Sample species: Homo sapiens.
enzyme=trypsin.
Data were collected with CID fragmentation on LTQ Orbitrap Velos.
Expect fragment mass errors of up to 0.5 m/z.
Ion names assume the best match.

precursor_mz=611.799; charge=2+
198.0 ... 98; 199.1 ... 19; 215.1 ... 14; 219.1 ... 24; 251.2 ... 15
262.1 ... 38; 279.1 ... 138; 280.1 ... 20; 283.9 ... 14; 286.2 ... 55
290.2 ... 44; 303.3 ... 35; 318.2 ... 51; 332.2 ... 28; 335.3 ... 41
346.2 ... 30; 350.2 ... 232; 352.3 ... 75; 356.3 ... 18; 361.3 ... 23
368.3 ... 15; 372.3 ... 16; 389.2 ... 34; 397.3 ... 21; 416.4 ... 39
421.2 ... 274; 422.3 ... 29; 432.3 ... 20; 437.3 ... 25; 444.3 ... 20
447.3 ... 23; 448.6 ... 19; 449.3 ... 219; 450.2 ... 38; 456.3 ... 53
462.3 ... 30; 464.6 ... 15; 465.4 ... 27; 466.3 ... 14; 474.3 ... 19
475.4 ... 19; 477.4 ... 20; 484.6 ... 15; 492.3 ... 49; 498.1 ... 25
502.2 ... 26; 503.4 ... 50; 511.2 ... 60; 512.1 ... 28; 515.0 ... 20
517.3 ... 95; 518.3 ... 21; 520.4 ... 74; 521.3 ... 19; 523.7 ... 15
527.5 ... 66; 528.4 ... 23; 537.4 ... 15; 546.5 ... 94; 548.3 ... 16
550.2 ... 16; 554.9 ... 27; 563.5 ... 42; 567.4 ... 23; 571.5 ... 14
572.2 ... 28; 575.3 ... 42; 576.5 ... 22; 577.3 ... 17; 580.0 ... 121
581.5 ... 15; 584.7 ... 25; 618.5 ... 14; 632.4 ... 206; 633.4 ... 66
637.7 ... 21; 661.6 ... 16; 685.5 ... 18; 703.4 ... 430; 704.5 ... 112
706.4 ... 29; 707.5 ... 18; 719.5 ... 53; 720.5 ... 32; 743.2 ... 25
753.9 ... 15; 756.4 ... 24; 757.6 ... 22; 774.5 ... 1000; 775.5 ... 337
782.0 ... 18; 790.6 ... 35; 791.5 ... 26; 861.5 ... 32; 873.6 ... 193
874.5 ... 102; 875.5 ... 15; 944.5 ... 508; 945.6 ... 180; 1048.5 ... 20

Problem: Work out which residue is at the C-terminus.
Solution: The residue is arginine (R).

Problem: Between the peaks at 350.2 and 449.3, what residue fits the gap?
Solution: Gap 99.1: valine (V), residue mass 99.1.

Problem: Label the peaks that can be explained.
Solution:
* 279.1 = b2
* 286.2 = y2-NH3
* 303.3 = y2
* 332.2 = b3-H2O
* 350.2 = b3
* 352.3 = y6++
* 416.4 = y3
* 421.2 = a4
* 437.3 = y8++
* 449.3 = b4
* 450.2 = b4 isotope
* 492.3 = a5
* 502.2 = b5-H2O
* 517.3 = y4
* 518.3 = y4 isotope
* 520.4 = b5
* 521.3 = b5 isotope
* 546.5 = y10++
* 632.4 = y5
* 633.4 = y5 isotope
* 703.4 = y6
* 704.5 = y6 isotope
* 706.4 = b7
* 756.4 = y7-H2O
* 774.5 = y7
* 775.5 = y7 isotope
* 873.6 = y8
* 874.5 = y8 isotope
* 944.5 = y9
* 945.6 = y9 isotope
* 1048.5 = b10

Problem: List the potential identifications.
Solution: MM[+15.9949]AVAADTLQR
Match probability: 85%
Lower-ranked matches: M[+15.9949]MAVAADTLQR, 15%
Localization is not certain.

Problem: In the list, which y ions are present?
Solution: y2, y3, y4, y5, y6, y7, y8, y9 and y10.

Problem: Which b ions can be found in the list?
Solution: b2, b3, b4, b5, b7 and b10.